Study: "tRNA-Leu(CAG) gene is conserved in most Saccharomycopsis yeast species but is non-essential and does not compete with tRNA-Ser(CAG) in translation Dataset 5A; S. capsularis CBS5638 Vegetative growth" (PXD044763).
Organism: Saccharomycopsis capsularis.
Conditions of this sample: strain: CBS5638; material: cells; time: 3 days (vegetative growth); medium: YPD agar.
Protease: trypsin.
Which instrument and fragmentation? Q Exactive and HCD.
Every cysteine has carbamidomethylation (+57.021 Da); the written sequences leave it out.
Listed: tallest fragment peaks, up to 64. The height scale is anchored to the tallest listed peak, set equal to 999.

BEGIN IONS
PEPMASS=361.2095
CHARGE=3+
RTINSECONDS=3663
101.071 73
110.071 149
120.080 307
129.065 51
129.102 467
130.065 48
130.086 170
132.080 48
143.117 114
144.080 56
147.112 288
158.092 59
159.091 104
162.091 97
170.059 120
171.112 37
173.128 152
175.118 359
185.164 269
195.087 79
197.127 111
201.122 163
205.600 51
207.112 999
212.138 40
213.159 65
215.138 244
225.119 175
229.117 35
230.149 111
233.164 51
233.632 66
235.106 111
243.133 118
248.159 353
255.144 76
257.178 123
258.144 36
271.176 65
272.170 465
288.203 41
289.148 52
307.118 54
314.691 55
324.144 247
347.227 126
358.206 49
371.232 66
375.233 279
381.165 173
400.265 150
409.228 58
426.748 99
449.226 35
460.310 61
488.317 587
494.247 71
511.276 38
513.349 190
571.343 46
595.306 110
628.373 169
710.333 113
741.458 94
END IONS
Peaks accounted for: y1 +K (147.11); y2 +T (248.16); y3 +V (347.23); y4 +L (460.31); b2 +WH (324.14); b3 +G (381.17); b4 +L (494.25); y1-18 (129.10); y1-17 (130.09); y2-18 (230.15); y5-17 (571.34); immonium Q (101.07); immonium H (110.07); immonium W (159.09)
Suggested sequence: WHGLQLVTK
Confidence in the match: near certain, 99%
PTMs: none
Molecular formula: C51H80N14O12
Calculated monoisotopic mass: 1080.6080 Da
Cleavages seen: 7 of 8
Protein match: Bol3 protein (DASC09_035350, A0AAV5QNT2)
Position in protein: 118-126